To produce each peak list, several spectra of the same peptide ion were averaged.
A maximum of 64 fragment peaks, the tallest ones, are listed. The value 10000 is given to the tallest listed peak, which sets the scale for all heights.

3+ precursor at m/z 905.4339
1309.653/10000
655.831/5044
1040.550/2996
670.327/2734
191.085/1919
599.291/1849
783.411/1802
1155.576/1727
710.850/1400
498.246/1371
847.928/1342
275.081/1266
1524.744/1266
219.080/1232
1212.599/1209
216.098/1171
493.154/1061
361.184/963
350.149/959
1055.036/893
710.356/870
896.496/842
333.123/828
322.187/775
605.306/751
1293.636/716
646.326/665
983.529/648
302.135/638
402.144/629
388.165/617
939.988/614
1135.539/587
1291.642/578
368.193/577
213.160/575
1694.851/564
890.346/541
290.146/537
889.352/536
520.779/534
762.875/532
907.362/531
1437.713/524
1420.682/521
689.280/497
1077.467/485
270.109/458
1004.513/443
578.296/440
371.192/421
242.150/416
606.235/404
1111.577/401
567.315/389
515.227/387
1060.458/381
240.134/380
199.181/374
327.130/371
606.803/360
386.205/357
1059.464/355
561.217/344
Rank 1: SMNC[+57.0215]LTEALGLSQPGN[+0.9840]GSLLATHADR (confidence 99%)
Chemical formula: C111H184N34O41S2; Order not fixed by the main ion series: S1-M2, D25-R26
Fragment matches:
y13: 1309.653
y10: 1040.550
y6: 670.327
a2: 191.085
y5: 599.291
y7: 783.411
y11: 1155.576
y14-NH3²⁺: 710.850
y4: 498.246
y17²⁺: 847.928
internal NC[+57.0215]: 275.081
y15: 1524.744
b2: 219.080
y12: 1212.599
internal SQ: 216.098
b4: 493.154
y3: 361.184
y21²⁺: 1055.036
y14-H2O²⁺: 710.356
y8: 896.496
b3: 333.123
y13-H2O²⁺: 646.326
y9: 983.529
internal TEA: 302.135
internal NC[+57.0215]L: 388.165
y19²⁺: 939.988
y13-H2O: 1291.642
y17: 1694.851
b8-NH3: 890.346
y2: 290.146
b8-H2O: 889.352
y10²⁺: 520.779
y15²⁺: 762.875
b8: 907.362
y14: 1437.713
y14-NH3: 1420.682
b6-H2O: 689.280
b10: 1077.467
internal PGN[+0.9840]: 270.109
y20²⁺: 1004.513
y11²⁺: 578.296
internal EALG: 371.192
internal ALG: 242.150
b5: 606.235
y22²⁺: 1111.577
b10-H2O+i: 1060.458
internal PGN[+0.9840]G: 327.130
y12²⁺: 606.803
internal GLSQ: 386.205
b10-H2O: 1059.464

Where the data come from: The biological source of the sample is Escherichia coli. Method used for fragmentation: HCD.